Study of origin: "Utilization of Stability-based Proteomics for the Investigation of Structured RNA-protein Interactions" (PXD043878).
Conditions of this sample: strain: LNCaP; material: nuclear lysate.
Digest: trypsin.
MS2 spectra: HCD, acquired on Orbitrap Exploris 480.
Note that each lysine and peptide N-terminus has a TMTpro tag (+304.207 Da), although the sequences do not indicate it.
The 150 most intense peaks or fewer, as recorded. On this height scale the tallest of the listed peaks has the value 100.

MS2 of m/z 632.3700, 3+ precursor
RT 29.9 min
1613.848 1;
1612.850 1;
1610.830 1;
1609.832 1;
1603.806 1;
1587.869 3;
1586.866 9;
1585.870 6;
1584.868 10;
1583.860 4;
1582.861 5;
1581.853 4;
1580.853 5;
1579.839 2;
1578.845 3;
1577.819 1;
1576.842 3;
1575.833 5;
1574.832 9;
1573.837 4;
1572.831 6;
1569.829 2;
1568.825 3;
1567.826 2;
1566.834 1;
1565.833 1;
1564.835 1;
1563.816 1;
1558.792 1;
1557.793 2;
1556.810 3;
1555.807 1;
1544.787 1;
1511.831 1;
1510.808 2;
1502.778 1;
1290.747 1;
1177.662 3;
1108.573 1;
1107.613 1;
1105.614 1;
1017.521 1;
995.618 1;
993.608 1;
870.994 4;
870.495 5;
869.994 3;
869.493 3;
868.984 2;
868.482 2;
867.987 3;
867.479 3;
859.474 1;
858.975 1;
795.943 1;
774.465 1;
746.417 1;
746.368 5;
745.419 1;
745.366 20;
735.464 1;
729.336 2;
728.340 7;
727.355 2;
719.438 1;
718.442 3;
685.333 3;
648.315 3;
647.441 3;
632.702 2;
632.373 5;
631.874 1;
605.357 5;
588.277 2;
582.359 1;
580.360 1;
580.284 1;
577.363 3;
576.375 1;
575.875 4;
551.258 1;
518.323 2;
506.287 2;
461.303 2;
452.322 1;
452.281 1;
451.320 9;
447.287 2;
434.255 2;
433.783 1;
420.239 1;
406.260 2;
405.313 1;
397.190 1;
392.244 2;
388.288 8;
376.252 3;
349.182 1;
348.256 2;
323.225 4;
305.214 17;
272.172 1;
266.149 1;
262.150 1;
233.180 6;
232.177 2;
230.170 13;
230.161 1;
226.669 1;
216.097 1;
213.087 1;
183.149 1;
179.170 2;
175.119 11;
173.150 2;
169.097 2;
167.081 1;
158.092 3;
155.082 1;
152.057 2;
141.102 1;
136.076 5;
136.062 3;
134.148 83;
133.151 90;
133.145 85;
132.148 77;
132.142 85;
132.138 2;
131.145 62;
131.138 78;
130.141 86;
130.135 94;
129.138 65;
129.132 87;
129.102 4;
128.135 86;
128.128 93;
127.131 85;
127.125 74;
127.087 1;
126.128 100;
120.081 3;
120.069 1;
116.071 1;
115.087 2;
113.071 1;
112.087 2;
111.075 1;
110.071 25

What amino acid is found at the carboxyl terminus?
R = arginine.

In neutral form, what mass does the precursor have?
The m/z less the proton mass (1.00728), all multiplied by 3, is 1894.088 Da.

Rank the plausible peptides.
#1 SGGVIKPPAMSSR 99%

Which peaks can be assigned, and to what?
ion	m/z
y1	175.119
y2	262.150
y3	349.182
y5	551.258
y6	648.315
y7	745.366
y8	1177.662
y9	1290.747
b1	392.244
b3	506.287
b4	605.357
b5	718.442
b6(2+)	575.875
y1-NH3	158.092
y7-H2O	727.355
y7-NH3	728.340
a4	577.363
precursor(3+)	632.373
PPA internal	266.149
PPAM internal	397.190
R-NH3 immonium	112.087
tag ion	305.214
reporter	126.128
reporter	127.125
reporter	127.131
reporter	128.128
reporter	128.135
reporter	129.132
reporter	129.138
reporter	130.135
reporter	130.141
reporter	131.138
reporter	131.145
reporter	132.138
reporter	132.142
reporter	132.148
reporter	133.145
reporter	133.151
reporter	134.148
b6(2+) 13C	576.375
precursor(3+) 13C	632.702
y7 13C	746.368

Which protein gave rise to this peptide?
Dimethyladenosine transferase 2, mitochondrial (TFB2M, Q9H5Q4), residues 158 to 170.